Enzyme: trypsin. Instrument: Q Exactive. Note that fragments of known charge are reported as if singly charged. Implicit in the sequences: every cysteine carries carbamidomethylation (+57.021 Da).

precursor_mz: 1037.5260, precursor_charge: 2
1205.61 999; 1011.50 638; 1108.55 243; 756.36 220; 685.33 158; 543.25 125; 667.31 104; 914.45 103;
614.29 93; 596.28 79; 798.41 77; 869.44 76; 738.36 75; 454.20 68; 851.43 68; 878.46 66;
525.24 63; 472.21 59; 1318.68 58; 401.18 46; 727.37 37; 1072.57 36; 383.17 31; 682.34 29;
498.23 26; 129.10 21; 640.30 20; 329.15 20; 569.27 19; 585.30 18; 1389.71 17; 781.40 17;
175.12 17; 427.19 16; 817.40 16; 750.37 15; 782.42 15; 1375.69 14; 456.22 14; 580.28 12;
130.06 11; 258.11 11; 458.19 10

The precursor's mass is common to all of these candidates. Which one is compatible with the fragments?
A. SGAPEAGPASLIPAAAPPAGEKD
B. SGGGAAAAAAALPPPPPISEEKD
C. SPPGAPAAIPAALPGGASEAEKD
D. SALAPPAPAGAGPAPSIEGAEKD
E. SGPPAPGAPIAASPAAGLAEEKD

Answer: B (SGGGAAAAAAALPPPPPISEEKD). Compare the matched b and y ions: 2 for A, 14 for B, 0 for C, 1 for D and 0 for E.

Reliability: 0.99
Interpreted peaks:
383.17 → b6-H2O+
401.18 → b6+
454.20 → b7-H2O+
472.21 → b7+
525.24 → b8-H2O+
543.25 → b8+
596.28 → b9-H2O+
614.29 → b9+
667.31 → b10-H2O+
685.33 → b10+
738.36 → b11-H2O+
756.36 → b11+
817.40 → y7+
851.43 → b12-H2O+
869.44 → b12+
914.45 → y8+
1011.50 → y9+
1108.55 → y10+
1205.61 → y11+
1318.68 → y12+
1389.71 → y13+